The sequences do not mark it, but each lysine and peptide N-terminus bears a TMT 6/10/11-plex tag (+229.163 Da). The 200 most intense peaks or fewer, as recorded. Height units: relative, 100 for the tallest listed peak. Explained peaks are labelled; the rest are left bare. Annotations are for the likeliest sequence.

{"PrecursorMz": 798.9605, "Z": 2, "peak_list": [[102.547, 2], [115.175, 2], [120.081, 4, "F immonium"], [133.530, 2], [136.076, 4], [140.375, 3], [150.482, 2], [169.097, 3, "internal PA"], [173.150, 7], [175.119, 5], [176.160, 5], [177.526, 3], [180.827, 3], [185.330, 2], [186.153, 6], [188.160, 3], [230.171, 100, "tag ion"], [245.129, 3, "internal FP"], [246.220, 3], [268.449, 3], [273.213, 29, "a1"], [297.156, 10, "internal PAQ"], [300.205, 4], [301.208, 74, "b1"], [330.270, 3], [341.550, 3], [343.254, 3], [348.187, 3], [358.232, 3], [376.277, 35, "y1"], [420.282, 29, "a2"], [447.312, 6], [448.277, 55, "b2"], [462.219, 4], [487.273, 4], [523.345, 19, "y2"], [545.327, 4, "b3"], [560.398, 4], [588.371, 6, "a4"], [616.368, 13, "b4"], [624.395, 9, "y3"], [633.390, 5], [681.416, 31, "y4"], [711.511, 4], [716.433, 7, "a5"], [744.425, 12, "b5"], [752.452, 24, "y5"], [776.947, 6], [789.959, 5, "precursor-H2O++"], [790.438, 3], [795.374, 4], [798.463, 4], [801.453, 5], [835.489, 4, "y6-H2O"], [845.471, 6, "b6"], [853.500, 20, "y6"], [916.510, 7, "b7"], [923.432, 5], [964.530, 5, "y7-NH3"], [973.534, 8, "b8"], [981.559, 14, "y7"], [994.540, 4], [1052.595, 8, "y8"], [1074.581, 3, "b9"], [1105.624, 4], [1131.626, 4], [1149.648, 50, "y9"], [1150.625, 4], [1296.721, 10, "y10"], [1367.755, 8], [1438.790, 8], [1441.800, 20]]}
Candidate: AFPAQTAGTFK
Conf.: confident, 99%
Mods: only the fixed ones; Chemical formula: C69[13C]8H119N15[15N]2O19; Matched intensity: 77%; Bonds covered: 10 of 10; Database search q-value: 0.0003; Measured neutral mass: 1595.906 Da

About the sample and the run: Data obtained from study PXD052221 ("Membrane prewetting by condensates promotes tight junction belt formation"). Taxon: Canis lupus familiaris. APEX2 biotin-phenol labelling, SP3 digestion with trypsin, TMT10plex labelling, high-pH fractionation into 6 fractions, nanoLC on Orbitrap Fusion Lumos, data-dependent acquisition. Recorded for this sample: strain: MDCK-II. Digestion: trypsin. Spectra from Orbitrap Fusion Lumos.